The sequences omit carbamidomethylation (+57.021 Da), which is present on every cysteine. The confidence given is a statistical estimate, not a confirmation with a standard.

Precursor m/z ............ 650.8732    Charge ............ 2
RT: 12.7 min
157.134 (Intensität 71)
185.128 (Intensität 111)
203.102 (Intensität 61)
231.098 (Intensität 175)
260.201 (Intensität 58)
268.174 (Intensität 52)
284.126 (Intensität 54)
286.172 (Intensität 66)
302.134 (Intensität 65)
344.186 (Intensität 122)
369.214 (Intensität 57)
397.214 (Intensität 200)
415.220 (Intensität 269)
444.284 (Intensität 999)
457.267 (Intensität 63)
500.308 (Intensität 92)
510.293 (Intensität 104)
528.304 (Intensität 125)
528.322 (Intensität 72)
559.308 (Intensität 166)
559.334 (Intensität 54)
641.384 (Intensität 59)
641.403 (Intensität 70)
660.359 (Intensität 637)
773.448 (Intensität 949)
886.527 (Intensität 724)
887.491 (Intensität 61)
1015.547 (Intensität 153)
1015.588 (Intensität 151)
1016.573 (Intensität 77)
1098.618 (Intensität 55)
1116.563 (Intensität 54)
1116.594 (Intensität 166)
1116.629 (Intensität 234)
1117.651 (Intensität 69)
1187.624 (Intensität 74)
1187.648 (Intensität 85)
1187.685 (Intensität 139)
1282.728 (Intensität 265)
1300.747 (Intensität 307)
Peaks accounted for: 157.134: a2; 185.128: b2; 203.102: int TE-CO; 231.098: int TE; 260.201: y2; 284.126: int ATE-H2O; 286.172: b3; 302.134: int ATE; 397.214: b4-H2O; 415.220: b4; 444.284: y4; 457.267: int TEIL; 500.308: a5; 510.293: b5-H2O; 528.304: b5; 559.308: y5; 641.384: b6; 660.359: y6; 773.448: y7; 886.527: y8; 1015.547: y9; 1098.618: y10-H2O; 1116.629: y10; 1187.648: y11; 1300.747: parent
Best candidate: IATEILTDPSLK, secure, 99%
Formula: C58H101N13O20
Precursor error: +2.5 ppm
Bonds covered: 9 of 11
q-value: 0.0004
Order taken from the database: P9-S10, L11-K12

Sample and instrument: The sample comes from Strongyloides stercoralis. Sample details: material: infective third-stage larvae (iL3); time: 3 days agar plate culture; extract: RapiGest SF in TEAB lysate, tryptic digest. The digesting enzyme was trypsin. MS/MS acquired on TripleTOF 5600.